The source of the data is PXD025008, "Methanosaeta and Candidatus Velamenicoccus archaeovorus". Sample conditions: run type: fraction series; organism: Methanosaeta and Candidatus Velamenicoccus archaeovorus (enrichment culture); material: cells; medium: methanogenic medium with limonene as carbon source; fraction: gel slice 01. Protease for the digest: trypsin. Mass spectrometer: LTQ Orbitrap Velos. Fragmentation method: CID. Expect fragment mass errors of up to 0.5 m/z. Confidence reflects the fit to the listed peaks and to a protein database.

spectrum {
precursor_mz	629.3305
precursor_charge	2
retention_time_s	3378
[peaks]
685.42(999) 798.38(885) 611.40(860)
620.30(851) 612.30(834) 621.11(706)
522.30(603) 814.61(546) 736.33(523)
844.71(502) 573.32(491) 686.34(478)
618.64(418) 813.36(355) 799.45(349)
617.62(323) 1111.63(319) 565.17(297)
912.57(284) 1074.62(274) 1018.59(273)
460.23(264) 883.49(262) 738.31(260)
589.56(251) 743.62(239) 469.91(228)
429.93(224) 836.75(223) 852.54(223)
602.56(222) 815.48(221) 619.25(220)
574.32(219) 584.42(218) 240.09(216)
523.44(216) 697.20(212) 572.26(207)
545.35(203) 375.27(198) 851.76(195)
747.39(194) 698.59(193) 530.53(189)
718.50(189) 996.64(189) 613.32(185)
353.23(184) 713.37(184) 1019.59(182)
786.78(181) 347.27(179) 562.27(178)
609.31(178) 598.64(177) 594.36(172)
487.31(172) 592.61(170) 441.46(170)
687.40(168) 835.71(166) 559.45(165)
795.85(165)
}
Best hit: [Gln->pyro-Glu]-QKGYLYFIDK
P(correct): 99%
Modified residues: cyclisation to pyroglutamate on the N-terminus; Elemental formula: C62H88N12O16; Calculated mass: 1256.6441 Da; Precursor mass error: +1.8 ppm; Share of listed intensity explained: 39%; Measured neutral mass: 1256.646 Da; Order not shown by the fragments: Q1-K2, G3-Y4
Ion assignments: 240.09 = b2, 375.27 = y3, 460.23 = b4, 522.30 = y4, 523.44 = y4 isotope, 545.35 = a5, 573.32 = b5, 574.32 = b5 isotope, 620.30 = precursor-H2O++, 685.42 = y5, 686.34 = y5 isotope, 736.33 = b6, 798.38 = y6, 799.45 = y6 isotope, 883.49 = b7, 996.64 = b8, 1018.59 = y8, 1019.59 = y8 isotope, 1111.63 = b9